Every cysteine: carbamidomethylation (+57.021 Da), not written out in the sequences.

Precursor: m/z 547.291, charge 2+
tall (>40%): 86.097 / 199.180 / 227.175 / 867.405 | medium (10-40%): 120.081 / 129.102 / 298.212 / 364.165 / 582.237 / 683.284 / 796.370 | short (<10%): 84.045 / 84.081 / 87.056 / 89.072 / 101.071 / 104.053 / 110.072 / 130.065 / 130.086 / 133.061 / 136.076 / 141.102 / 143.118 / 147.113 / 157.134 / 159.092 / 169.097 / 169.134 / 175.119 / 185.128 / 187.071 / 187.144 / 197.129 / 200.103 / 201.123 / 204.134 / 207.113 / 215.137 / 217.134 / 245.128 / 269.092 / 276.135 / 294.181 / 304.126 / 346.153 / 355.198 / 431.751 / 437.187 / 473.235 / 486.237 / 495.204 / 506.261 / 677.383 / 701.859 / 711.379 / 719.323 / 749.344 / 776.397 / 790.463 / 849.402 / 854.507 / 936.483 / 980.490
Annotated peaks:
147.113	y1
204.134	y2
364.165	y3
495.204	y4
582.237	y5
683.284	y6
796.370	y7
867.405	y8
980.490	y9
227.175	b2
298.212	b3
129.102	y1-18
130.086	y1-17
346.153	y3-18
849.402	y8-18
199.180	a2
157.134	internal LA-28
185.128	internal LA
187.144	internal IT-28
197.129	internal IT-18
215.137	internal IT
84.081	immonium K-17
86.097	immonium L/I
104.053	immonium M
Candidate: ILAITSMCGK
P(correct): 99%
Calculated monoisotopic mass: 1092.5671 Da | Share of listed intensity explained: 77% | Precursor neutral mass: 1092.567 Da | Stretches of unproven order: none

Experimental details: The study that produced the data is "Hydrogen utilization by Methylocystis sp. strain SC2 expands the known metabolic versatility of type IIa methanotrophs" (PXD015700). The analysed material came from Methylocystis hydrogenophila. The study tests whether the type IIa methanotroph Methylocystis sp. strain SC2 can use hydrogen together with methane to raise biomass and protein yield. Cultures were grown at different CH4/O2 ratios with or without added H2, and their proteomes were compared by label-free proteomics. Conditions of this sample: strain: SC2; material: cells. The digestion used trypsin. Data acquired on Q Exactive.